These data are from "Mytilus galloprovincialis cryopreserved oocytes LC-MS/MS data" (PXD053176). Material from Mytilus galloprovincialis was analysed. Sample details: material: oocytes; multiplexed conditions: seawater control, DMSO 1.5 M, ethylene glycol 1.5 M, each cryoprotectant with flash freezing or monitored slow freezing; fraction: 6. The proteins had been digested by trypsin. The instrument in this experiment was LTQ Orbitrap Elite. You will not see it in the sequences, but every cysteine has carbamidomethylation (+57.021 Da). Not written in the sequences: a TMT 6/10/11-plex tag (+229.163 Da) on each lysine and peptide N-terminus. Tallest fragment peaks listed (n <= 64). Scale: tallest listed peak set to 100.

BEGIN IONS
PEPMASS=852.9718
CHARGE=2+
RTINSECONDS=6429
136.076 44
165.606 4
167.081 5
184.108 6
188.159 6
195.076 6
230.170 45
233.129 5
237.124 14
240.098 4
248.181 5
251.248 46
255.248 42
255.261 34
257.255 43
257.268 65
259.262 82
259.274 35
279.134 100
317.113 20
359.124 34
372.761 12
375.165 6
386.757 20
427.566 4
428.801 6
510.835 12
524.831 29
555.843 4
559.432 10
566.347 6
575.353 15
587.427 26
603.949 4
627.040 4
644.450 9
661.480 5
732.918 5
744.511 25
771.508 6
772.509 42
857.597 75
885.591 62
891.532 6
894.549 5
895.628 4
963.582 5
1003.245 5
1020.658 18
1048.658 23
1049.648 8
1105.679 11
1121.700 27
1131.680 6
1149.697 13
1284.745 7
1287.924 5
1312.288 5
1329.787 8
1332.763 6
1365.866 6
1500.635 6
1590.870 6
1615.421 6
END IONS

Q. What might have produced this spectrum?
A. KGQLYTYNPY (0.99)

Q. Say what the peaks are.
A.
279.13 → y2
857.60 → a4
885.59 → b4
230.17 → intact tag
136.08 → imm Y
772.51 → b3
524.83 → b5(2+)
1121.70 → a6
587.43 → b1
744.51 → a3
1048.66 → b5
1020.66 → a5
575.35 → b6(2+)
1149.70 → b6
559.43 → a1
644.45 → b2
1131.68 → b6-18
566.35 → b6-18(2+)
375.17 → y3-18

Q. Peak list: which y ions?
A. y2.

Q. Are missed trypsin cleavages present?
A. The enzyme failed to cut after K1, giving a count of 1.

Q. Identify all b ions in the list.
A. b1, b2, b3, b4, b5 and b6.

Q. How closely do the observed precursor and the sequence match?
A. Error in ppm: +0.1 (calculated m/z 852.9717).